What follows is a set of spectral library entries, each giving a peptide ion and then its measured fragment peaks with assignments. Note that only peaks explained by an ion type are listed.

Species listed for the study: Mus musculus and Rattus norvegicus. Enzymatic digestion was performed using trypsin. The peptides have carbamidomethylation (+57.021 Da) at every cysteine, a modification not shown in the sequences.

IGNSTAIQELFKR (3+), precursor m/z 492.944
820.467  10000 <y6>
933.551  6396 <y7>
692.409  4956 <y5>
1004.589  4592 <y8>
175.119  3794 <y1>
682.370  3176 <y12++>
563.366  2896 <y4>
450.281  2822 <y3>
171.113  2520 <b2>
502.799  2040 <y8++>
596.836  1652 <y10++>
803.442  1633 <y6-NH3>
673.856  1594 <y12-NH3++>
467.279  1592 <y7++>
143.118  1581 <a2>
402.226  1420 <y6-NH3++>
172.072  1416 <GN internal>
553.321  1375 <y9++>
120.081  1300 <imm. F>
401.731  1140 <y6-H2O++>
653.856  1106 <y11++>
303.213  1041 <y2>
202.082  945 <NS internal>
259.103  804 <GNS internal>
285.156  785 <b3>
410.737  749 <y6++>
Estimated confidence: 99%